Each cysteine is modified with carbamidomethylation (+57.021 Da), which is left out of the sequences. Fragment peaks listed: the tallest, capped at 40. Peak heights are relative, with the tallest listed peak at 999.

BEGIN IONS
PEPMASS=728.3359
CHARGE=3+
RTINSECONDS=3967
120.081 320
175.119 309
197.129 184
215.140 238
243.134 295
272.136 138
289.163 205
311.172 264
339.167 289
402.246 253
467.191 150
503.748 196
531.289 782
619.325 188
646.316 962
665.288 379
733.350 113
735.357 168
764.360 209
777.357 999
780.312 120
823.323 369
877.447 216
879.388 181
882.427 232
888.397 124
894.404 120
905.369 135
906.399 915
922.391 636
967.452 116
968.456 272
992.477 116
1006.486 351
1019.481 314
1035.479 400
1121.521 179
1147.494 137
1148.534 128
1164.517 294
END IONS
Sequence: (+43.01)-DPTVHDDVLELEMDELNR [very high]
Modifications: carbamylation on the N-terminus | Formula: C90H143N25O36S | Precursor mass error: +0.5 ppm | Bond coverage: 11 of 17
Peaks accounted for:
175.119 y1+
215.140 internal LE-CO
243.134 internal LE
272.136 y2-NH3+
289.163 y2+
402.246 y3+
467.191 internal VHDD
531.289 y4+
646.316 y5+
665.288 internal PTVHDD
777.357 y6+
823.323 b7+
888.397 y7-H2O+
906.399 y7+
922.391 b8+
1019.481 y8+
1035.479 b9+
1148.534 y9+
1164.517 b10+

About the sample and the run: Species sampled: Homo sapiens. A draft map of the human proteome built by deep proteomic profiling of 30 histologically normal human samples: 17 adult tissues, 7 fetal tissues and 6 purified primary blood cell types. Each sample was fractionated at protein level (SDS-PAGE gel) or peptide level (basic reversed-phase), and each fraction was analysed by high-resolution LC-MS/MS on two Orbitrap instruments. The peptides come from proteins digested with trypsin. Tandem mass spectra were obtained by HCD.